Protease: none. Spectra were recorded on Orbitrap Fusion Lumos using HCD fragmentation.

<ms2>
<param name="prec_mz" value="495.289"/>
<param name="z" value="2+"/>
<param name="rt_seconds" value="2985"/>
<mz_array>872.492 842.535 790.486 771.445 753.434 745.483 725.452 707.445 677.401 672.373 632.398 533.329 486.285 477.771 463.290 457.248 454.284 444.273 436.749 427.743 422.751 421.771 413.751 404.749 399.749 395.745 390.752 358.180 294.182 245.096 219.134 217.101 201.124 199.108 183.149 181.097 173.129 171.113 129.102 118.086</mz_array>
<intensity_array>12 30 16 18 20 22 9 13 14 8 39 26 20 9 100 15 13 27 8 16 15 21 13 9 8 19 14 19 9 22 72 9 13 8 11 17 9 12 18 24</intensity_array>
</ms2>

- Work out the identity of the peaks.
  118.086 -> y1, 219.134 -> y2, 533.329 -> y5, 632.398 -> y6, 745.483 -> y7, 842.535 -> y8, 421.771 -> y8 2+, 245.096 -> b2, 358.180 -> b3, 457.248 -> b4, 672.373 -> b6, 771.445 -> b7, 872.492 -> b8, 436.749 -> b8 2+, 201.124 -> y2-H2O, 181.097 -> b2-CH4SO, 294.182 -> b3-CH4SO, 707.445 -> b7-CH4SO, 753.434 -> b7-H2O, 427.743 -> b8-H2O 2+, 217.101 -> a2, 463.290 -> precursor-CH4SO 2+, 486.285 -> precursor-H2O 2+

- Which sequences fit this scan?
  M(+15.99)PLVKSVTV (0.99)

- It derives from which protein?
  Endoplasmic reticulum aminopeptidase 1 (ERAP1, Q9NZ08), residues 219 to 227.

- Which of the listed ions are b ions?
  b2, b3, b4, b6, b7 and b8.

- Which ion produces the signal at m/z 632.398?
  The peak at m/z 632.398 is assigned to y6, which represents the last 6 residues (VKSVTV), charge 1+.